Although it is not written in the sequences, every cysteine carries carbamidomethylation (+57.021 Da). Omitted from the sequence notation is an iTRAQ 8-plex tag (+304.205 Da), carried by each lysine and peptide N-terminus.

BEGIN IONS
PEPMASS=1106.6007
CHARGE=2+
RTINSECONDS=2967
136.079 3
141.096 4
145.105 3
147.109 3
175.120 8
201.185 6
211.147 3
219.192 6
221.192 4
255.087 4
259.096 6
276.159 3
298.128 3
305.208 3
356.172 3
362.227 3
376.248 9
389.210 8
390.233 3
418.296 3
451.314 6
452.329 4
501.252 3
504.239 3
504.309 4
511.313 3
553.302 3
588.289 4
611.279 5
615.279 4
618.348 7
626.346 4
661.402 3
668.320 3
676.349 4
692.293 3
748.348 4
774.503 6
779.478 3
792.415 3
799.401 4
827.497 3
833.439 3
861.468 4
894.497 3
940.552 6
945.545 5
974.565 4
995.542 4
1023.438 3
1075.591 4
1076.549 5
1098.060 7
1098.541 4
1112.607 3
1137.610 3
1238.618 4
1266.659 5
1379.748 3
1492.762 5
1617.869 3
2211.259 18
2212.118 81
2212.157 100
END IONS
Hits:
* AQNTNLEYLLMLDVDR, 90%
Mods: only the fixed ones; Chemical formula: C89[13C]7H158N25[15N]O31S; Precursor error: +16.1 ppm; Measured neutral mass: 2211.187 Da; Order not shown by the fragments: T4-N5, L9-L12, V14-D15
Fragment annotation: 175.120: y1, 376.248: b1, 389.210: y3, 504.239: y4, 504.309: b2, 618.348: b3, 833.439: b5, 1098.060: precursor-NH3²⁺, 1137.610: y9, 1238.618: b8, 1266.659: y10, 1379.748: y11, 2212.157: precursor

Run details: Sample: Arachis hypogaea. Experimental condition: run type: fraction series; material: shell; extract: high-pH reversed-phase peptide fraction; itraq channels: mixed treatment conditions. The protease used was trypsin. Source instrument: TripleTOF 5600.